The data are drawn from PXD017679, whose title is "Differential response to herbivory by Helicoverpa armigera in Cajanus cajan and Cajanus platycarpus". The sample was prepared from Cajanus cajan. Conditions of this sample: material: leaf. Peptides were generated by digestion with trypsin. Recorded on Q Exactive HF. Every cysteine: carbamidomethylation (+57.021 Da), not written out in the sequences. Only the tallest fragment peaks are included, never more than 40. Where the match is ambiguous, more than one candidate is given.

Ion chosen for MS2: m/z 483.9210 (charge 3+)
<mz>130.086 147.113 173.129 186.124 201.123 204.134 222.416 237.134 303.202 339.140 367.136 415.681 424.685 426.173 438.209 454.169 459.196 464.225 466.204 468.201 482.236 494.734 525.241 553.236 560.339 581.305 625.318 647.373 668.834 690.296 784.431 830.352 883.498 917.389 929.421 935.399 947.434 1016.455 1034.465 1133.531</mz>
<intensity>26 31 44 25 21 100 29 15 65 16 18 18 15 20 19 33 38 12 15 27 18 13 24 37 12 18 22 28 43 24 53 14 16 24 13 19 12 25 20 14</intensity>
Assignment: LSGGDHVHSGTVVGK (0.99)
Chemical formula: C61H100N20O21
Monoisotopic mass: 1448.7372 Da
Explained intensity: 53%
Stretches of unproven order: G3-H6, T11-V12
Ion assignments: 130.086 -> y1-NH3, 147.113 -> y1, 173.129 -> a2, 186.124 -> y2-H2O, 201.123 -> b2, 204.134 -> y2, 237.134 -> int. HV, 303.202 -> y3, 367.136 -> int. GGDH, 560.339 -> y6, 625.318 -> y13(2+), 647.373 -> y7, 668.834 -> y14(2+), 784.431 -> y8, 883.498 -> y9, 929.421 -> b10-H2O, 947.434 -> b10